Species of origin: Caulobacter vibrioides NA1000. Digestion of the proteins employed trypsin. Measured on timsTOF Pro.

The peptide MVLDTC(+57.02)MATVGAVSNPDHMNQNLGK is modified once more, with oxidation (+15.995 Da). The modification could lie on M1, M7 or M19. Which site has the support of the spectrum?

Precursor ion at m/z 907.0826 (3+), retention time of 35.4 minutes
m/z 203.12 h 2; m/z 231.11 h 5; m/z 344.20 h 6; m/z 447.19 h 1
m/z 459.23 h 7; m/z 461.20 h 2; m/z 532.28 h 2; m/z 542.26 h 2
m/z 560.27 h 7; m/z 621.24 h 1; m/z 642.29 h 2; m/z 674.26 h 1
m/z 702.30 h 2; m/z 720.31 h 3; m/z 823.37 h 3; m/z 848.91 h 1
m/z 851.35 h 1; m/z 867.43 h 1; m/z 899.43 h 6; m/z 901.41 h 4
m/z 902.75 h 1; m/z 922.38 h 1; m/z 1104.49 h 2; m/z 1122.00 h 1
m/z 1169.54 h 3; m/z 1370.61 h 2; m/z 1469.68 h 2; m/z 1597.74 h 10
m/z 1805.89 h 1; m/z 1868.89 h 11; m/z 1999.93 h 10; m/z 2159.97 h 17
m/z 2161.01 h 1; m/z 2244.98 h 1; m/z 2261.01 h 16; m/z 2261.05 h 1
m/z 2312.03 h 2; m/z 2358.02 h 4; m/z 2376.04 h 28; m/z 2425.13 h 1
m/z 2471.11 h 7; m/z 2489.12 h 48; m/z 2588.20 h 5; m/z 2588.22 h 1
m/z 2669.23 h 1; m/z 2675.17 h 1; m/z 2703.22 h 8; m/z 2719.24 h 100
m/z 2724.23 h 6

The modification lies on M19, hence MVLDTC(+57.02)MATVGAVSNPDHM(+15.99)NQNLGK. M19 fits y17(2+) at 899.43, y15 at 1597.74 and y18 at 1868.89; the alternative, M7, fails to. A fit to y20 at 2159.97, y22 at 2376.04 and y23 at 2489.12 is obtained with M19 and not with M1.

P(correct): 0.99
Marked peaks:
203.12: a2
231.11: b2
344.20: b3
459.23: b4
532.28: a5
542.26: b5-H2O
560.27: b5
642.29: y11(2+)
702.30: b6-H2O
720.31: b6
848.91: y16(2+)
851.35: b7
867.43: y17-CH4SO(2+)
899.43: y17(2+)
901.41: precursor-NH3(3+)
922.38: b8
1104.49: b10-H2O
1122.00: y21-H2O(2+)
1169.54: y10
1370.61: y12
1469.68: y13
1597.74: y15
1868.89: y18
1999.93: y19
2159.97: y20
2261.01: y21
2312.03: y22-CH4SO
2358.02: y22-H2O
2376.04: y22
2425.13: y23-CH4SO
2471.11: y23-H2O
2489.12: y23
2588.20: y24
2719.24: precursor